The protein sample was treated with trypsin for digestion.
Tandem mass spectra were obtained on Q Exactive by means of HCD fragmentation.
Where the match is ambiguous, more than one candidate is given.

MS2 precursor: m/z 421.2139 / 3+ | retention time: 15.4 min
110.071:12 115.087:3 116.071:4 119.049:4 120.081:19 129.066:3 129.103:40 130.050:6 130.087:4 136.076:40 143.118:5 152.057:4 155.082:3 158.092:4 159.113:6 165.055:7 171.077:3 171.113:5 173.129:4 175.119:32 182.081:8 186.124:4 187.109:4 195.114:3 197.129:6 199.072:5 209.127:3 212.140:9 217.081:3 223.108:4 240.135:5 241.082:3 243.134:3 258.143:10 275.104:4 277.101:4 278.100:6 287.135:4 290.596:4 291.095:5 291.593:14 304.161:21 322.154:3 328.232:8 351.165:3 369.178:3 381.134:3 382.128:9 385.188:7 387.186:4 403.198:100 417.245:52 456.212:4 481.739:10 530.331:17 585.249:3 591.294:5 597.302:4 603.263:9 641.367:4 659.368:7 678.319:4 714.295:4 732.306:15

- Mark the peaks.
  y1 175.119, y2 304.161, y3 417.245, y3++ 209.127, y4 530.331, y5 659.368, b2 258.143, b3 387.186, b5 603.263, b6 732.306, y1-NH3 158.092, y2-NH3 287.135, y5-H2O 641.367, b2-H2O 240.135, b3-H2O 369.178, b4-H2O 456.212, b5-H2O 585.249, b6-H2O 714.295

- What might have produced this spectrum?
  - KEESEEILER, probability 0.99

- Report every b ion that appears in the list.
  b2, b3, b5 and b6.

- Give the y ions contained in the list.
  y1, y2, y3, y4 and y5.

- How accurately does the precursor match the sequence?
  +0.1 ppm, based on a calculated m/z of 421.2139.